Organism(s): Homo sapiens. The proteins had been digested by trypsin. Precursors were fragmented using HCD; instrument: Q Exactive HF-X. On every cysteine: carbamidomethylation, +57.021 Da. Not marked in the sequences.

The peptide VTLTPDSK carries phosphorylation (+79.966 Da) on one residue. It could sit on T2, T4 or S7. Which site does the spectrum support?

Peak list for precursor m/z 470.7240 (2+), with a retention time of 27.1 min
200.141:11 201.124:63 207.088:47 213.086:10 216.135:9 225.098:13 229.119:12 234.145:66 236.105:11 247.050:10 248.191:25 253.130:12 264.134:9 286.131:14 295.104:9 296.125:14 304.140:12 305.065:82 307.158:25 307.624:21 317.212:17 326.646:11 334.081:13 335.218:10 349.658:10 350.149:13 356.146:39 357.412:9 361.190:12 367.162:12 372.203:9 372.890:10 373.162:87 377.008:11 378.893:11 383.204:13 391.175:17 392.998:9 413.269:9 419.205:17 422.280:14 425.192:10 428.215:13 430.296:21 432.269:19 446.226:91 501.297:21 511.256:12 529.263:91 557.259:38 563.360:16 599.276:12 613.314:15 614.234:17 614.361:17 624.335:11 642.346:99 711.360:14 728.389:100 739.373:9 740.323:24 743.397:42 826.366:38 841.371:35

Checked against b2+ at 201.124 and y6+ at 740.323: T4 fits, no fit for T2. The ion evidence from y2+ at 234.145 and y4+ at 446.226 matches a modified T4 and not a modification on S7. Site = T4; peptide = VTLT[Phospho]PDSK.

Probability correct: 99%
Matched peaks: b2+ = 201.124, y2-H2O+ = 216.135, y2+ = 234.145, y7-H3PO4++ = 372.203, y4-H2O+ = 428.215, y4+ = 446.226, y5-H3PO4+ = 529.263, y6-H3PO4+ = 642.346, y6+ = 740.323, y7-H3PO4+ = 743.397, y7+ = 841.371